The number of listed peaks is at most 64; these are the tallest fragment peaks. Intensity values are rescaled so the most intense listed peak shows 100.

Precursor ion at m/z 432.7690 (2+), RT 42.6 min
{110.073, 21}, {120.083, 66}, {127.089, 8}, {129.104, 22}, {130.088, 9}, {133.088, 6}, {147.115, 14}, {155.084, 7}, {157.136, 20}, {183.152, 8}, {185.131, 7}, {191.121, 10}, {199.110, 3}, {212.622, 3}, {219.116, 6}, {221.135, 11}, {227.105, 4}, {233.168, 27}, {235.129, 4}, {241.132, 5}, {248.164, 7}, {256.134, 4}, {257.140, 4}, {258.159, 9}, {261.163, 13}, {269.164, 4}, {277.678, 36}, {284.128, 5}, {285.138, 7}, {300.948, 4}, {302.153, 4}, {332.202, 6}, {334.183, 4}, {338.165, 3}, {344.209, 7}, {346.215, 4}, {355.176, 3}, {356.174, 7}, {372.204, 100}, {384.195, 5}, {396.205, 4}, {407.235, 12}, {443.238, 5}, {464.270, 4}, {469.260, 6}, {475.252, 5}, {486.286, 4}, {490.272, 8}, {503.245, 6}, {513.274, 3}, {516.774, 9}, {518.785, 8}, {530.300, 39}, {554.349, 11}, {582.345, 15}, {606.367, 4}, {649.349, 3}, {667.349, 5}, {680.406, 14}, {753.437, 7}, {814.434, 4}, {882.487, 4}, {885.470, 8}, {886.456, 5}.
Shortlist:
  ALATFITK	fairly confident
Modifications: none
Formula: C41H69N9O11
Calculated mass: 863.5117 Da
Precursor error: +13.6 ppm
Matched intensity: 20%
Bonds covered: 3 of 7
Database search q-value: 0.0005
Annotated peaks: y1 +K (147.115) | y2 +T (248.164) | y6 (680.406) | b2 +AL (185.131) | y1-NH3 (130.088) | a2 (157.136) | Imm-F (120.083)

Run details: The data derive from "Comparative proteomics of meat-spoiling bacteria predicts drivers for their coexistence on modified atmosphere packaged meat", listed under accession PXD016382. Conditions of this sample: material: bacterial cells; medium: meat simulation medium; time: exponential growth phase. Protein cleavage by trypsin. Measured on Q Exactive HF-X (HCD).